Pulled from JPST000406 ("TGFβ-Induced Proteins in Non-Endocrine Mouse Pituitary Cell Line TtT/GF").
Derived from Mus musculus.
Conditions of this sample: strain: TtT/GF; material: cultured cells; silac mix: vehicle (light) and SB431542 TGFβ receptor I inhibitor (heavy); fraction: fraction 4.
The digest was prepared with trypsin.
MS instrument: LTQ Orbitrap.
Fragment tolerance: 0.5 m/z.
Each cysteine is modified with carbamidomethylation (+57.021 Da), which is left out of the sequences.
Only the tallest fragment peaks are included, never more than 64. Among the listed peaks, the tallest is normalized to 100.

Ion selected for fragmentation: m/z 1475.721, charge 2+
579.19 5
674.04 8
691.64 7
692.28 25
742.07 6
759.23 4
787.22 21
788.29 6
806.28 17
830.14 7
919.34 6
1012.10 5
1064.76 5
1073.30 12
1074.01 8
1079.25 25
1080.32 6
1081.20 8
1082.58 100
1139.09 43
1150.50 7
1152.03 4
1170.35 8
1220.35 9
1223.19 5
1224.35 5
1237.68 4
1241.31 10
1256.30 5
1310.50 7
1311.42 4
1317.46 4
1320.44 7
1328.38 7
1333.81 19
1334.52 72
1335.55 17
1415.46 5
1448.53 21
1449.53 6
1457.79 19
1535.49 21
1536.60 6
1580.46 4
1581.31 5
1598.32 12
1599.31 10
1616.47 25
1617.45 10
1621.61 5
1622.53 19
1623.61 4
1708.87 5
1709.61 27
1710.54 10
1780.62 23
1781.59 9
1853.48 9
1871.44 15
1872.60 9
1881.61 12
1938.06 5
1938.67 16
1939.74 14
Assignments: y6 (692.28), y7 +N (806.28), y8 +L (919.34), y9 +C (1079.25), y10 +A (1150.50), y12 +PS (1334.52), y13 +N (1448.53), y14 +S (1535.49), y15 +S (1622.53), y16 +S (1709.61), y17 +A (1780.62), y18 +T (1881.61), y19 +G (1938.67), y21++ +PQ (1082.58), y22++ +L (1139.09), y25++ +EAY (1320.44), b5 (674.04), b6 +L (787.22), b8 +PQ (1012.10), b10 +GT (1170.35), b11 +A (1241.31), b12 +S (1328.38), b13 +S (1415.46), b15 +SN (1616.47), b18 +PSA (1871.44), y12-NH3 (1317.46), y21-H2O++ (1073.30), b11-H2O (1223.19), b12-H2O (1310.50), b15-H2O (1598.32), b18-H2O (1853.48), y11-NH3 or y23++ (1220.35), y9 iso1 (1080.32), y12 iso1 (1335.55), y13 iso1 (1449.53), y14 iso1 (1536.60), b15-H2O iso1 (1599.31), b15 iso1 (1617.45), y15 iso1 (1623.61), y16 iso1 (1710.54), y17 iso1 (1781.59), b18 iso1 (1872.60), y19 iso1 (1939.74)
Peptide matches:
1. YFEAYLPQGTASSSNPSACLNPTVLEK(+6.02), probability 0.99
Modified residues: a heavy SILAC label on K27 | Molecular formula: C124[13C]6H198N32O44S | Monoisotopic mass: 2949.4162 Da | Intensity explained: 84% | Bond coverage: 16 of 26 | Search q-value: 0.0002 | Source protein: 5-hydroxymethyl-dUMP N-hydrolase (Dnph1, Q80VJ3) | Location: 146-172 | Measured neutral mass: 2949.427 Da | Stretches of unproven order: Y1-F2, E3-Y5, P7-Q8, P16-S17, P22-K27